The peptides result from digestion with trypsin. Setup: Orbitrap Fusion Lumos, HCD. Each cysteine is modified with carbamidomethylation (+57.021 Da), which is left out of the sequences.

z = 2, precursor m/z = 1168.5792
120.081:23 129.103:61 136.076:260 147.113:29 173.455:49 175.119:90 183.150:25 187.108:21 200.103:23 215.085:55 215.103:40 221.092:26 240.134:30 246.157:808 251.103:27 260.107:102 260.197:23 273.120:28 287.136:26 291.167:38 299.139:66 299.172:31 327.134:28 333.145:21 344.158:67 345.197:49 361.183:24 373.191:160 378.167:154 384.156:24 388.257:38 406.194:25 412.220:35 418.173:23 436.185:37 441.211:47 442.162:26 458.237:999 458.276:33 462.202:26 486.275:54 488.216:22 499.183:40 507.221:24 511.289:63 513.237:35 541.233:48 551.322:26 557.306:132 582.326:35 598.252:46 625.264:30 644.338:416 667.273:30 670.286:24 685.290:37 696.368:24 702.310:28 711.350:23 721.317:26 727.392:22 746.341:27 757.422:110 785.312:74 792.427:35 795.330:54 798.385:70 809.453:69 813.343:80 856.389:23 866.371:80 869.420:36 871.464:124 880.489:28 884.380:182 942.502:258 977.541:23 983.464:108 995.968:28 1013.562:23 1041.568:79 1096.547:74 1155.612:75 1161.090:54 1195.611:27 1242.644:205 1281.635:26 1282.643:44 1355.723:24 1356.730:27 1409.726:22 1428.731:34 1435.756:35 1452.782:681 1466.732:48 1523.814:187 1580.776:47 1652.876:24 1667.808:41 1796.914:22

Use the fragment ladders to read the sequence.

Since the precursor at m/z 1168.5792 has charge 2+, its neutral mass is 2335.144 Da.

In the y series, reading runs from the C-terminus and begins at water plus a proton (19.018):
y1 175.119: +156.101 = R
y2 246.157: +71.038 = A
y3 361.183: +115.026 = D
y4 458.237: +97.054 = P
y5 557.306: +99.069 = V
y6 644.338: +87.032 = S
y7 757.422: +113.084 = L/I
y8 871.464: +114.042 = N
y9 942.502: +71.038 = A
y10 1041.568: +99.066 = V
y11 1155.612: +114.044 = N
y12 1242.644: +87.032 = S
y13 1355.723: +113.079 = L/I
y14 1452.782: +97.059 = P
y15 1523.814: +71.032 = A
The last y ion falls 812.34 short of MH+, which corresponds to a stretch that the mass alone does not identify

b series, reading in from the N-terminus, initial value a proton (1.007):
b2 215.103: +214.096 = maybe D + V; order not shown
b3 378.167: +163.064 = Y
b4 541.233: +163.066 = Y
b5 598.252: +57.019 = G
b6 685.290: +87.038 = S
b7 813.343: +128.053 = Q
b8 884.380: +71.037 = A

Sequence with mass gaps: [214.096 Da]YYGSQAPLSNVANLSVPDAR. L stands for leucine or isoleucine, which have the same mass.

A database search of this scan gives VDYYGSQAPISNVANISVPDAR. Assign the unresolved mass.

Gap 214.096 -> VD (214.095)
Whole peptide: calculated 2335.144 Da, measured 2335.144.

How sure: 99%
Peak labels: 458.237 = y_4 | 246.157 = y_2 | 1452.782 = y_14 | 644.338 = y_6 | 136.076 = imm(Y) | 942.502 = y_9 | 1242.644 = y_12 | 1523.814 = y_15 | 884.380 = b_8 | 378.167 = b_3 | 557.306 = y_5 | 871.464 = y_8 | 757.422 = y_7 | 175.119 = y_1 | 866.371 = b_8-H2O | 813.343 = b_7 | 1041.568 = y_10 | 1155.612 = y_11 | 344.158 = y_3-NH3 | 299.139 = YY-CO internal | 511.289 = PISNV internal | 795.330 = b_7-H2O | 541.233 = b_4 | 441.211 = y_4-NH3 | 598.252 = b_5 | 215.103 = b_2 | 499.183 = DYYG internal | 436.185 = YGSQ internal | 685.290 = b_6 | 513.237 = a_4 | 582.326 = PISNVA internal | 412.220 = PISN internal | 1435.756 = y_14-NH3 | 299.172 = ANI internal | 667.273 = b_6-H2O | 273.120 = GSQ internal | 327.134 = YY internal | 1356.730 = y_13 M+1 | 442.162 = DYY internal | 221.092 = YG internal | 287.136 = SQA internal | 361.183 = y_3 | 384.156 = YYG internal | 1355.723 = y_13 | 200.103 = QA internal | 856.389 = a_8 | 187.108 = a_2